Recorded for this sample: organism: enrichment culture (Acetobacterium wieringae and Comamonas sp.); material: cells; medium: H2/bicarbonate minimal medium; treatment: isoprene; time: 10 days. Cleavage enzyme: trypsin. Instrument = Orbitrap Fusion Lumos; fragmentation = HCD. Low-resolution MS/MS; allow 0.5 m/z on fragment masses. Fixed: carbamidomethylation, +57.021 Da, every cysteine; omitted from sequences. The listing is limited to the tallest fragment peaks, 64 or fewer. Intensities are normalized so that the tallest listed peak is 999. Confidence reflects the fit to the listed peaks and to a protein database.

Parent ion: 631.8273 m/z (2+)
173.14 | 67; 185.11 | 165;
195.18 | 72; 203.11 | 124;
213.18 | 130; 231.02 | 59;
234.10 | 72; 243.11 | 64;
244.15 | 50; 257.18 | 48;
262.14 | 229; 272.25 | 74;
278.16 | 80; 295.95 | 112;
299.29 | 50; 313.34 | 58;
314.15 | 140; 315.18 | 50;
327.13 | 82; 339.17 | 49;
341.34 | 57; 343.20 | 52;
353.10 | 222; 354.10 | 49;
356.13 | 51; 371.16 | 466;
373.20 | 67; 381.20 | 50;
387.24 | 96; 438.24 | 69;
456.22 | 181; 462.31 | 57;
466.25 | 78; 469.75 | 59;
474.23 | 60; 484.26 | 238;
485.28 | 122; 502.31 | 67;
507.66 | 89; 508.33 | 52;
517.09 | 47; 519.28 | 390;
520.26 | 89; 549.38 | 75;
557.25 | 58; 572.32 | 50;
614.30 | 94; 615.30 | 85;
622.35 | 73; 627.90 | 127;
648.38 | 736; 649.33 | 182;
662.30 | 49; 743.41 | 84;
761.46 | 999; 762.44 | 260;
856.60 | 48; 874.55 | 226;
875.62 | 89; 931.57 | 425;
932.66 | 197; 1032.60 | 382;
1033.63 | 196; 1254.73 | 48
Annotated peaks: a2 203.11 | b2-H2O 213.18 | b2 231.02 | y2 262.14 | b3-H2O 314.15 | b4-H2O 371.16 | y7++ 381.20 | y4 462.31 | y9++ 466.25 | a5 474.23 | b5-H2O 484.26 | y5 519.28 | y5 iso1 520.26 | y6 648.38 | y6 iso1 649.33 | y7-H2O 743.41 | y7 761.46 | y7 iso1 762.44 | y8-H2O 856.60 | y8 874.55 | y8 iso1 875.62 | y9 931.57 | y9 iso1 932.66 | y10 1032.60 | y10 iso1 1033.63
Suggested sequence: ETTGLIEGSIDK [99%]
PTMs: none
Calculated mass: 1261.6402 Da
Precursor mass error: -0.1 ppm
Share of listed intensity explained: 66%
Backbone bonds with an ion: 8 of 11
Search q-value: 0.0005
Measured neutral mass: 1261.640 Da
Stretches of unproven order: E1-T2, S9-I10, D11-K12